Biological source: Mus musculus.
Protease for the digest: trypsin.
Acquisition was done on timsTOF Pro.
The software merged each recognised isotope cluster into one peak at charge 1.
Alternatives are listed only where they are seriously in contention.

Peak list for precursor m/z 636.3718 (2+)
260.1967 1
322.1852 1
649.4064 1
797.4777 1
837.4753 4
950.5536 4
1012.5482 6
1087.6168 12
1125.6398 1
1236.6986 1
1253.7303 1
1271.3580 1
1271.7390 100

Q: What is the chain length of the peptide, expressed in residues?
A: Length: 10 residues.

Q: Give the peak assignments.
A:
mz,ion
260.1967,y2 +IK
837.4753,y6
950.5536,y7 +I
1087.6168,y8 +H
322.1852,b3 +ALH
649.4064,b5 +IK(+86.04)
1012.5482,b8 +FTD
1125.6398,b9 +I
1271.7390,p

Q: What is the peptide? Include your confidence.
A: ALHIK(+86.04)FTDIK (prob. 0.90)

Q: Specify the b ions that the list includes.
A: b3, b5, b8 and b9.